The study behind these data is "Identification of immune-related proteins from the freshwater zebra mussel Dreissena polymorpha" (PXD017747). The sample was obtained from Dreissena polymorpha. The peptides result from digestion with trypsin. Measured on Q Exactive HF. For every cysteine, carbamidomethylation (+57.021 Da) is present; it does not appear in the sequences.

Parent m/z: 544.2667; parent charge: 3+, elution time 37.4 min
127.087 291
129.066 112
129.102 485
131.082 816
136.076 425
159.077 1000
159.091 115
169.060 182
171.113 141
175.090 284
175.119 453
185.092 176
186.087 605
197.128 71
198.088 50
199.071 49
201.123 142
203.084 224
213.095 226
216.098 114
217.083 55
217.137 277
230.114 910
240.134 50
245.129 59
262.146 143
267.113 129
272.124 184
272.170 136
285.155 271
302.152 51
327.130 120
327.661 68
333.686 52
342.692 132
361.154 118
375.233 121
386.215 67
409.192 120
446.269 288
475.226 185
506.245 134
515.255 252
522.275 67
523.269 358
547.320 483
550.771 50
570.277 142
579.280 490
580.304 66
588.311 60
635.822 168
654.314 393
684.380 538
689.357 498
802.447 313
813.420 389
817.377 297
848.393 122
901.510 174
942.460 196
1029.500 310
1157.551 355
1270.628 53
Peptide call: SAAMLGASEEHTALSR
Chance of being right: 99%
Lower-ranked matches: none
Mods: none
Bond coverage: 13 of 15
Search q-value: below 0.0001
Organism: Dreissena polymorpha
Measured neutral mass: 1629.778 Da
Annotated peaks: GA internal = 129.066, a2 = 131.082, b2 = 159.077, LG internal = 171.113, AM-CO internal = 175.090, y1 = 175.119, GAS-H2O internal = 198.088, SE-H2O internal = 199.071, LS internal = 201.123, AM internal = 203.084, GAS internal = 216.098, SE internal = 217.083, b3 = 230.114, MLG internal = 302.152, y6-H2O^2+ = 333.686, y6^2+ = 342.692, b4 = 361.154, y3 = 375.233, y4 = 446.269, y9-H2O^2+ = 506.245, y9^2+ = 515.255, y5 = 547.320, y10^2+ = 550.771, y11-H2O^2+ = 570.277, y11^2+ = 579.280, y12^2+ = 635.822, y6 = 684.380, y7 = 813.420, y8 = 942.460, y9 = 1029.500, y11 = 1157.551, y12 = 1270.628